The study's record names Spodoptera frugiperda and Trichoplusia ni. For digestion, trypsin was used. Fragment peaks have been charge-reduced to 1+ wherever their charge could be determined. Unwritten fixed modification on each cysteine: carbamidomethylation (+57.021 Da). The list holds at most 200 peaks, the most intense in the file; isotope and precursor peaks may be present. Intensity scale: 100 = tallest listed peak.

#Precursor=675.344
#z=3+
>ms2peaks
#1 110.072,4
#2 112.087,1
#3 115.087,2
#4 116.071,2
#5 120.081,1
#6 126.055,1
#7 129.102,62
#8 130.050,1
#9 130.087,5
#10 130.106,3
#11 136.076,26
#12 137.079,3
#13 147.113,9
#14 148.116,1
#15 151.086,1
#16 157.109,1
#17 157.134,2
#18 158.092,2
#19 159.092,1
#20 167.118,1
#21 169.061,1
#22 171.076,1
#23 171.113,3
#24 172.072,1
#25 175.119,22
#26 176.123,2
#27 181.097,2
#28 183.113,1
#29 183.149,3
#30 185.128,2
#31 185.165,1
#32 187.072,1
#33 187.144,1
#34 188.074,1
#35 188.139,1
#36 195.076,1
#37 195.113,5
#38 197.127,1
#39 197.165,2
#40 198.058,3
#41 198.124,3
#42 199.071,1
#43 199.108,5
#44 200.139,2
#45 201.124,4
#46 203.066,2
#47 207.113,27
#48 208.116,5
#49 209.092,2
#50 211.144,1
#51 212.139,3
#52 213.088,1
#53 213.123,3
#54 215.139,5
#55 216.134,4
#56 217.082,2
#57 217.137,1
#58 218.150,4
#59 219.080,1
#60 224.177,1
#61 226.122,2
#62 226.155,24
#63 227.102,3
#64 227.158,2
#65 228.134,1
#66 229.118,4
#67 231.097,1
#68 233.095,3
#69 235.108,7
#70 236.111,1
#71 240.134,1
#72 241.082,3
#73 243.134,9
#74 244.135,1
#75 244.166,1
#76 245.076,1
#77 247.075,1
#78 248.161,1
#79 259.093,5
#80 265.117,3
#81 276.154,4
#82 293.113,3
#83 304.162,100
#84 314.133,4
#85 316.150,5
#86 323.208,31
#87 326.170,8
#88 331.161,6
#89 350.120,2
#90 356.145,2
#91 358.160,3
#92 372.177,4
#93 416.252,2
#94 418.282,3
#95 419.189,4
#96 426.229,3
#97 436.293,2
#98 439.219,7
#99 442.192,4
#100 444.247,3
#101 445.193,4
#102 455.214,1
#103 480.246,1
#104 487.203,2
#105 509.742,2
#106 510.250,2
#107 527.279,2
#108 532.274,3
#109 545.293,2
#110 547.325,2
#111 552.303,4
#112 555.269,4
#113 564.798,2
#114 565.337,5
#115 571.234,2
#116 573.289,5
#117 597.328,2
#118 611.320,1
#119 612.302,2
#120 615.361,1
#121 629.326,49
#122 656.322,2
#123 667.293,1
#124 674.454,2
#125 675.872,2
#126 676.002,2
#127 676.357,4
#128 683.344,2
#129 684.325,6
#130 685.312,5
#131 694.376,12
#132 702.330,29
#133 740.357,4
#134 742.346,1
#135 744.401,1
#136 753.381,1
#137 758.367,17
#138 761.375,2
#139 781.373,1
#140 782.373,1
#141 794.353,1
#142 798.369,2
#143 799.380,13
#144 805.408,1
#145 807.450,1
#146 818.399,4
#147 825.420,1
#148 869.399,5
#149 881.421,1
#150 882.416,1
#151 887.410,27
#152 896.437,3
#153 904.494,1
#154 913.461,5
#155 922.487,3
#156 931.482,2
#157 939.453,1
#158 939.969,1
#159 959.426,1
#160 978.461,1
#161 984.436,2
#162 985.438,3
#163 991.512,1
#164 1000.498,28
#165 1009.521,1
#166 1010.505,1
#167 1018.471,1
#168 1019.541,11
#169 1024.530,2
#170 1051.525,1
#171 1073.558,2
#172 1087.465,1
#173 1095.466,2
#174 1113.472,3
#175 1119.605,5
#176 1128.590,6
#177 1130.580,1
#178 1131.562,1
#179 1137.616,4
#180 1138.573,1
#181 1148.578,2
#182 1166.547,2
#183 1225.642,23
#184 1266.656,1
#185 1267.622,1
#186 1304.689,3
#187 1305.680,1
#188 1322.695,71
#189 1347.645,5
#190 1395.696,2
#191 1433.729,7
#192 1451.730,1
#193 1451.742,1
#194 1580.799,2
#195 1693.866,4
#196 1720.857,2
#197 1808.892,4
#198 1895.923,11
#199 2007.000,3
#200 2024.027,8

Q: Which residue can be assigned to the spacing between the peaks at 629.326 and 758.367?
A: Gap 129.041: glutamate (E), residue mass 129.043.

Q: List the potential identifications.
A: KSDLEEPPKLEEPLDER (confident)

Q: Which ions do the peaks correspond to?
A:
175.119 → y1
304.162 → y2
419.189 → y3
532.274 → y4
629.326 → y5
758.367 → y6
887.410 → y7
1000.498 → y8
1128.590 → y9
564.798 → y9++
1225.642 → y10
1322.695 → y11
1451.742 → y12
1693.866 → y14
1808.892 → y15
1895.923 → y16
216.134 → b2
331.161 → b3
444.247 → b4
573.289 → b5
702.330 → b6
799.380 → b7
896.437 → b8
1024.530 → b9
1137.616 → b10
1266.656 → b11
1395.696 → b12
1720.857 → b15
157.109 → y1-H2O
158.092 → y1-NH3
611.320 → y5-H2O
612.302 → y5-NH3
740.357 → y6-H2O
869.399 → y7-H2O
1304.689 → y11-H2O
1433.729 → y12-H2O
939.453 → y16-H2O++
198.124 → b2-H2O
199.108 → b2-NH3
314.133 → b3-NH3
684.325 → b6-H2O
781.373 → b7-H2O
1119.605 → b10-H2O
188.139 → a2
416.252 → a4
545.293 → a5
2024.027 → p
167.118 → int(PP-CO)
183.149 → int(PL-CO)
195.113 → int(PP)
201.124 → int(DL-CO)
203.066 → int(SD)
209.092 → int(EP-H2O)
211.144 → int(PL)
215.139 → int(LE-CO)
217.082 → int(DE-CO)
226.155 → int(PK)
227.102 → int(EP)
229.118 → int(DL)
231.097 → int(EE-CO)
241.082 → int(EE-H2O)
243.134 → int(LE)
245.076 → int(DE)
259.093 → int(EE)
316.150 → int(SDL)
323.208 → int(PPK)
326.170 → int(PLD)
356.145 → int(EEP)
358.160 → int(DLE)
372.177 → int(LEE)
436.293 → int(PPKL)
445.193 → int(SDLE)
455.214 → int(EPLD)
487.203 → int(DLEE)
565.337 → int(PPKLE)
597.328 → int(PKLEE)
694.376 → int(PPKLEE)
112.087 → imm(R-NH3)
176.123 → y1 isotope
217.137 → b2 isotope
227.158 → int(PK) isotope
244.135 → int(LE) isotope

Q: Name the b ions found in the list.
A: b2, b3, b4, b5, b6, b7, b8, b9, b10, b11, b12 and b15.